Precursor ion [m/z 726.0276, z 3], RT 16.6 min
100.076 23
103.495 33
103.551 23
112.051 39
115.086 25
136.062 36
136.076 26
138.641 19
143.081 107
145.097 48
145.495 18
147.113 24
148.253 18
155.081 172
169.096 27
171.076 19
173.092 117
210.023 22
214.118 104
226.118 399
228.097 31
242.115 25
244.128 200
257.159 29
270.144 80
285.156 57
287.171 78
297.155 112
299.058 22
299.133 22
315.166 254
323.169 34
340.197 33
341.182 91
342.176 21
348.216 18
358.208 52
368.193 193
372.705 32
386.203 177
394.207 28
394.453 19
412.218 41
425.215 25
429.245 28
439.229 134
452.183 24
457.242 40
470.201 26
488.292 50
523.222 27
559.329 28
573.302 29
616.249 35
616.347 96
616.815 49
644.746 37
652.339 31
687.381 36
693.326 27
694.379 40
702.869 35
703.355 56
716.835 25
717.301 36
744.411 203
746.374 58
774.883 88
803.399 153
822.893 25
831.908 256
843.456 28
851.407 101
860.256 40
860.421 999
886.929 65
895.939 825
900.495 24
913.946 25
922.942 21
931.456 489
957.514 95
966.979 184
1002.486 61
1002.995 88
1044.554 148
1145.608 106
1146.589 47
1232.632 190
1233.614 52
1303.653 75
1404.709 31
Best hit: ATAAAAGGGGSTASTSGGVGAGAGARGK (near certain)
PTMs: none
Chemical formula: C85H146N32O35
Monoisotopic mass: 2175.0628 Da
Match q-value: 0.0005
Source protein: Arf-GAP with GTPase, ANK repeat and PH domain-containing protein 2 (AGAP2, Q99490)
Protein's organism: Homo sapiens
Termini: one end was not made by the enzyme
Order not shown by the fragments: A1-T2, G18-V19, G24-G27
What each peak is: 147.113 -> y1 | 488.292 -> y5 | 559.329 -> y6 | 616.347 -> y7 | 687.381 -> y8 | 744.411 -> y9 | 372.705 -> y9 2+ | 900.495 -> y11 | 957.514 -> y12 | 1044.554 -> y13 | 1145.608 -> y14 | 573.302 -> y14 2+ | 1232.632 -> y15 | 616.815 -> y15 2+ | 1303.653 -> y16 | 652.339 -> y16 2+ | 1404.709 -> y17 | 702.869 -> y17 2+ | 746.374 -> y18 2+ | 774.883 -> y19 2+ | 803.399 -> y20 2+ | 831.908 -> y21 2+ | 860.421 -> y22 2+ | 895.939 -> y23 2+ | 931.456 -> y24 2+ | 966.979 -> y25 2+ | 1002.486 -> y26 2+ | 173.092 -> b2 | 244.128 -> b3 | 315.166 -> b4 | 386.203 -> b5 | 457.242 -> b6 | 822.893 -> y21-H2O 2+ | 851.407 -> y22-H2O 2+ | 886.929 -> y23-H2O 2+ | 922.942 -> y24-NH3 2+ | 155.081 -> b2-H2O | 226.118 -> b3-H2O | 297.155 -> b4-H2O | 368.193 -> b5-H2O | 439.229 -> b6-H2O | 145.097 -> a2 | 287.171 -> a4 | 358.208 -> a5 | 429.245 -> a6 | 115.086 -> internal-AA-CO | 143.081 -> internal-AA | 214.118 -> internal-AAA | 285.156 -> internal-AAAA | 1002.995 -> y26 2+ isotope

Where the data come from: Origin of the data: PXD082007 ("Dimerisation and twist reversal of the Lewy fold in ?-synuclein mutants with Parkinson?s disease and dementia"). The sample comes from Homo sapiens. Conditions of this sample: material: brain; extract: sarkosyl-insoluble fraction; clinical group: Parkinson's disease; method: label-free LC-MS/MS, Q Exactive Plus. Digest: trypsin. The technique used to fragment the peptides was HCD.